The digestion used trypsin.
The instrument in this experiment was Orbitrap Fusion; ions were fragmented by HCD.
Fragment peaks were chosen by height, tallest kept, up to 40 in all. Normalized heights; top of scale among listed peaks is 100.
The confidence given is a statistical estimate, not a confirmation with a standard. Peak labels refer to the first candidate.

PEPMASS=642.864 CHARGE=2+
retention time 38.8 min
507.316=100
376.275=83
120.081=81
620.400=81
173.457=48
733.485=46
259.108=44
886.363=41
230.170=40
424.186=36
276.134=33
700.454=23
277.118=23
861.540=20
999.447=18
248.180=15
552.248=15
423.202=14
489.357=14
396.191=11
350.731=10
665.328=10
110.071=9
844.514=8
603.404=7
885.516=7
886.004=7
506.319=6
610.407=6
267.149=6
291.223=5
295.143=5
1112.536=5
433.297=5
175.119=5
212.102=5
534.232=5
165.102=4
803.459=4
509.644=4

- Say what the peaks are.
    376.275 y1
  507.316 y2
  620.400 y3
  733.485 y4
  861.540 y5
  277.118 b2
  424.186 b3
  552.248 b4
  665.328 b5
  844.514 y5-NH3
  259.108 b2-H2O
  534.232 b4-H2O
  396.191 a3
  267.149 internal-FF-CO
  276.134 internal-FQ
  295.143 internal-FF
  423.202 internal-FFQ
  120.081 immonium F
  230.170 intact tag

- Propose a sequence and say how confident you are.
  [+42.0106]-SFFQLLMK[+229.1629]
Conf.: firm, 99%
Probably mixed in: [+229.1629]-MYC[+57.0215]SDLLNPNLK[+229.1629], charge 3, m/z 642.68; its peaks: y2 489.357, y3 603.404, y4 700.454, b5 886.363, b6 999.447, b7 1112.536